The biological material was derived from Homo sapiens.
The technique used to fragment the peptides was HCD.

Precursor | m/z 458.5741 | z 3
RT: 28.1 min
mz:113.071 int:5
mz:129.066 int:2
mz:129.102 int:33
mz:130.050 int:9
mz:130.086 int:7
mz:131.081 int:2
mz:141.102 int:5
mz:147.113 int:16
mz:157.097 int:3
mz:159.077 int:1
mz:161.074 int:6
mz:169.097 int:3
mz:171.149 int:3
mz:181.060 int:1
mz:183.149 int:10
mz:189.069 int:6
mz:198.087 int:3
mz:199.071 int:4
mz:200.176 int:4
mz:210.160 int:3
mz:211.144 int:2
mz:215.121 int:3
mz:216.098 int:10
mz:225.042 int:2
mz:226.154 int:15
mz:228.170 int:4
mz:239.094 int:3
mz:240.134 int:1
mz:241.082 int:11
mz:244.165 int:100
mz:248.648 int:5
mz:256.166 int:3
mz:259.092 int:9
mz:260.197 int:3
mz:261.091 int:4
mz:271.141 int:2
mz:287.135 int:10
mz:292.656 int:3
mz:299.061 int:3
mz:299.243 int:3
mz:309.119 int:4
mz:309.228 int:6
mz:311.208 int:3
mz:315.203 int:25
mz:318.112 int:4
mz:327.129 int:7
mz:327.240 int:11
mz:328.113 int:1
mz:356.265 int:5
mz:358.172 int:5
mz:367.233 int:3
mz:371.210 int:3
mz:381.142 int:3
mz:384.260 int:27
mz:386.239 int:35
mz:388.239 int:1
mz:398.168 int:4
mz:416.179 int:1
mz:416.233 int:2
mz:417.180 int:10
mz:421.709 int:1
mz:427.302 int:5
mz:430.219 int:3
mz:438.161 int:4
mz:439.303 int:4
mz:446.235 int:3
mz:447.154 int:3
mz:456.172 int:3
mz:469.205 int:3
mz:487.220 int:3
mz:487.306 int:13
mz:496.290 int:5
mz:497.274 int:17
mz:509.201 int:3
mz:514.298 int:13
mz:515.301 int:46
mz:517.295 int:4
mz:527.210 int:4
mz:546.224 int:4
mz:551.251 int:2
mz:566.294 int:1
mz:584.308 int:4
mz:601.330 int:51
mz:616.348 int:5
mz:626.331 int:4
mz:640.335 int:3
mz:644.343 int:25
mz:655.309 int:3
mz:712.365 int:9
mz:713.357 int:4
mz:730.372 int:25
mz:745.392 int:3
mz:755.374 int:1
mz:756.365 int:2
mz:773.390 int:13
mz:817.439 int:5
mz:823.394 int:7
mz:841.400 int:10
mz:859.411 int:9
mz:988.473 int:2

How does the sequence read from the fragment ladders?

The precursor sits at m/z 458.5741 with charge 3+, so the neutral mass is 1372.700 Da.

Starting from water plus a proton (19.018), the y series reads from the C-terminus:
y1 147.113: +128.095 = K
y2 244.165: +97.052 = P
y3 315.203: +71.038 = A
y4 386.239: +71.036 = A
y5 514.298: +128.059 = Q
y6 601.330: +87.032 = S
y7 730.372: +129.042 = E
y8 859.411: +129.039 = E
From the last y ion to the whole peptide (MH+): 514.30 = residues left unassigned

b ladder, starting at 1.007 for a proton, read from the N-terminus:
b2 228.170: +227.163 = maybe K + V; order not shown
b3 327.240: +99.070 = V
b4 384.260: +57.020 = G
b5 515.301: +131.041 = M
b6 644.343: +129.042 = E
b7 773.390: +129.047 = E
b9 988.473: +215.083 = maybe N + T, or Q + S; order not shown

These singly charged ions give only part of the sequence: [227.163]VGMEESQAAPK.

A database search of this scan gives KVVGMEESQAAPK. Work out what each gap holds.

227.163 Da is KV, whose residues add up to 227.163.
Total: 1372.702 Da calculated, 1372.700 Da from the precursor.

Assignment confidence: 99%
Peak annotations: 129.10 is y1-H2O, 130.09 is y1-NH3, 141.10 is internal AP-CO, 147.11 is y1, 157.10 is internal VG, 161.07 is internal GM-CO, 169.10 is internal AP, 189.07 is internal GM, 198.09 is internal SQ-H2O, 200.18 is a2, 210.16 is b2-H2O, 211.14 is b2-NH3, 216.10 is internal SQ, 226.15 is y2-H2O, 228.17 is b2, 240.13 is internal AAP, 241.08 is internal EE-H2O, 244.17 is y2, 256.17 is internal VVG, 259.09 is internal EE, 261.09 is internal ME, 271.14 is internal QAA, 287.14 is internal SQA, 292.66 is y6-NH3²⁺, 299.24 is a3, 309.23 is b3-H2O, 315.20 is y3, 318.11 is internal GME, 327.24 is b3, 356.27 is a4, 358.17 is internal SQAA, 367.23 is b4-NH3, 384.26 is b4, 386.24 is y4, 416.18 is internal ESQA, 417.18 is internal VGME, 421.71 is b8-H2O²⁺, 447.15 is internal GMEE, 487.22 is y9-NH3²⁺, 487.31 is a5, 497.27 is y5-NH3, 514.30 is y5, 515.30 is b5, 584.31 is y6-NH3, 601.33 is y6, 616.35 is a6, 626.33 is b6-H2O, 644.34 is b6, 712.37 is y7-H2O, 730.37 is y7, 745.39 is a7, 755.37 is b7-H2O, 756.37 is b7-NH3, 773.39 is b7, 841.40 is y8-H2O, 859.41 is y8, 988.47 is b9